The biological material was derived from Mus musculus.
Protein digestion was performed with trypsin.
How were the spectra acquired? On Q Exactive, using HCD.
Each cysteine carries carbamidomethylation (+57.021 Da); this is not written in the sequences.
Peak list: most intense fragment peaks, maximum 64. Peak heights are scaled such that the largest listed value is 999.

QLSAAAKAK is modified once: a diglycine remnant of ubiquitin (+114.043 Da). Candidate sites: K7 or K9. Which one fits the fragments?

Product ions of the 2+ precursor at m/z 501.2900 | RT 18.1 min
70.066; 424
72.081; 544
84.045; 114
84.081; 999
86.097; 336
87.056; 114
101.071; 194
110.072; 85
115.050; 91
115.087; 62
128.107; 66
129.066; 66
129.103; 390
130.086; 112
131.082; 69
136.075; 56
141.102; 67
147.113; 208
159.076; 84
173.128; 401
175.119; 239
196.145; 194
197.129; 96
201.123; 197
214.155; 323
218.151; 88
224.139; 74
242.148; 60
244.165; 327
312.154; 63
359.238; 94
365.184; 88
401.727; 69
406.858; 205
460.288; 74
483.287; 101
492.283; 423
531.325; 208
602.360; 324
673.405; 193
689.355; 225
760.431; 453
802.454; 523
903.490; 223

The modification is on K7: QLSAAAK(+114.04)AK. Supporting ion data: y1 at 147.113 and y2 at 218.151. Fit: K7, not K9.

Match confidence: almost certain
Fragment matches:
  84.081 imm K-NH3
  760.431 y7
  492.283 precursor-H2O(2+)
  129.103 y1-H2O
  86.097 imm L/I
  602.360 y5
  214.155 a2
  147.113 y1
  531.325 y4
  201.123 y2-NH3
  101.071 a1
  673.405 y6
  84.045 imm Q-NH3
  130.086 y1-NH3
  218.151 y2
  460.288 y3
  224.139 b2-H2O
  312.154 b3-NH3
  242.148 b2